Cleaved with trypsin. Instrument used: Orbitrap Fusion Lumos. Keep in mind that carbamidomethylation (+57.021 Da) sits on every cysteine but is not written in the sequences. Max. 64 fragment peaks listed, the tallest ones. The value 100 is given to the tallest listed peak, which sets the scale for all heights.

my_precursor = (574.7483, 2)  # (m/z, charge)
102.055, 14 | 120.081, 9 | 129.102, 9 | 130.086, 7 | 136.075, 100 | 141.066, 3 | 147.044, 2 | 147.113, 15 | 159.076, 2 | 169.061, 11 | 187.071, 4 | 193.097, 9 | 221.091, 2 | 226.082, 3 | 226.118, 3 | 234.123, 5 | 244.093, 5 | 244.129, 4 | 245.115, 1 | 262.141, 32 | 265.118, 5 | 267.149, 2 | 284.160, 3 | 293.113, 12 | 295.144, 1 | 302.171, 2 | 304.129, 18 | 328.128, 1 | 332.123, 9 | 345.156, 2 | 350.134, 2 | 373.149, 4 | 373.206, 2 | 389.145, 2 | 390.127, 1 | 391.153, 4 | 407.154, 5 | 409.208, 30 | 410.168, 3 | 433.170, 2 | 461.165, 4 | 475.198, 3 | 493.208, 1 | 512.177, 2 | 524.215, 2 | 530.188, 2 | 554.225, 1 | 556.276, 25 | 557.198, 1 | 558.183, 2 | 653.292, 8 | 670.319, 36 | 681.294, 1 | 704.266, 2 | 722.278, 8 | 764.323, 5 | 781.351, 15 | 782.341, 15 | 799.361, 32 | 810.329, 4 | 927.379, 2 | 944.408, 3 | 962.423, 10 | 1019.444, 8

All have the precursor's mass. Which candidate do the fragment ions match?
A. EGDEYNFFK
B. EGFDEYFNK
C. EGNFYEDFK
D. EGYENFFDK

Answer: D (EGYENFFDK).

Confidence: 99%
Peaks accounted for: 102.055 (a1+), 120.081 (imm F), 129.102 (y1-H2O+), 130.086 (y1-NH3+), 136.075 (imm Y), 147.113 (y1+), 159.076 (a2+), 169.061 (b2-H2O+), 187.071 (b2+), 193.097 (int GY-CO), 221.091 (int GY), 226.082 (int EN-H2O), 244.093 (int EN), 244.129 (y2-H2O+), 245.115 (y2-NH3+), 262.141 (y2+), 265.118 (int YE-CO), 267.149 (int FF-CO), 293.113 (int YE), 295.144 (int FF), 332.123 (b3-H2O+), 350.134 (b3+), 389.145 (int YEN-H2O), 407.154 (int YEN), 409.208 (y3+), 410.168 (int FFD), 461.165 (b4-H2O+), 524.215 (int NFFD), 554.225 (int YENF), 556.276 (y4+), 653.292 (y5-NH3+), 670.319 (y5+), 722.278 (b6-H2O+), 781.351 (y6-H2O+), 782.341 (y6-NH3+), 799.361 (y6+), 944.408 (y7-H2O+), 962.423 (y7+), 1019.444 (y8+)